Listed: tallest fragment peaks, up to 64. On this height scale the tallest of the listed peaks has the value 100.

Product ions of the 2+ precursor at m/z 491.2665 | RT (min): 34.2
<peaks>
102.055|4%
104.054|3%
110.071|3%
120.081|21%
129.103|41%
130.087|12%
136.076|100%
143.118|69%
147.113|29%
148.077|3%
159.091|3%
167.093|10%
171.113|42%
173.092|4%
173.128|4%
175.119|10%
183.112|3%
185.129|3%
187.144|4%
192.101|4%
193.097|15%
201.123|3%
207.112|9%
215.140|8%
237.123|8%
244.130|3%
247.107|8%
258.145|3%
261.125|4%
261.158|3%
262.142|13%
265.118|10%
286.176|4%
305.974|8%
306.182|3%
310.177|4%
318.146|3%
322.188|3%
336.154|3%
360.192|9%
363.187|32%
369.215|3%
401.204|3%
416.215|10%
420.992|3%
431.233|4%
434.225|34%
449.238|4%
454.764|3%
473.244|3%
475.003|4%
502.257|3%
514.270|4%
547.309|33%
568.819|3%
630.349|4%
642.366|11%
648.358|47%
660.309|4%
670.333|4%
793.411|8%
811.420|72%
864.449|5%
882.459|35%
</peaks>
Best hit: VAYTLATDK [0.99]
Molecular formula: C44H72N10O15; Calculated mass: 980.5179 Da; Mass error: +0.6 ppm; Matched intensity: 79%; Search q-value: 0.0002; Protein: Amino acid permease (CD630_15550, Q18C75); Position in protein: 303-311; Observed mass: 980.518 Da
Annotation:
<peaks>
102.055|4% unassigned
104.054|3% unassigned
110.071|3% unassigned
120.081|21% unassigned
129.103|41% y1-H2O
130.087|12% y1-NH3
136.076|100% immonium Y
143.118|69% a2
147.113|29% y1
148.077|3% unassigned
159.091|3% unassigned
167.093|10% unassigned
171.113|42% b2
173.092|4% internal-AT
173.128|4% unassigned
175.119|10% unassigned
183.112|3% unassigned
185.129|3% internal-LA
187.144|4% internal-TL-CO
192.101|4% unassigned
193.097|15% unassigned
201.123|3% unassigned
207.112|9% unassigned
215.140|8% internal-TL
237.123|8% internal-YT-CO
244.130|3% y2-H2O
247.107|8% internal-YT-H2O
258.145|3% unassigned
261.125|4% unassigned
261.158|3% unassigned
262.142|13% y2
265.118|10% internal-YT
286.176|4% internal-TLA
305.974|8% unassigned
306.182|3% a3
310.177|4% unassigned
318.146|3% internal-AYT-H2O
322.188|3% unassigned
336.154|3% internal-AYT
360.192|9% unassigned
363.187|32% y3
369.215|3% unassigned
401.204|3% internal-LATD
416.215|10% y4-H2O
420.992|3% unassigned
431.233|4% unassigned
434.225|34% y4
449.238|4% internal-AYTL
454.764|3% unassigned
473.244|3% unassigned
475.003|4% unassigned
502.257|3% unassigned
514.270|4% unassigned
547.309|33% y5
568.819|3% unassigned
630.349|4% y6-H2O
642.366|11% unassigned
648.358|47% y6
660.309|4% unassigned
670.333|4% unassigned
793.411|8% y7-H2O
811.420|72% y7
864.449|5% y8-H2O
882.459|35% y8
</peaks>

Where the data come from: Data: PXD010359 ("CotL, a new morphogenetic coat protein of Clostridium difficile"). Species sampled: Clostridioides difficile 630. Sample conditions: strain: 630; material: spores; extract: total spore proteins, urea 8 M. The enzyme used for digestion was trypsin. Fragmentation by HCD; spectra measured on Q Exactive HF.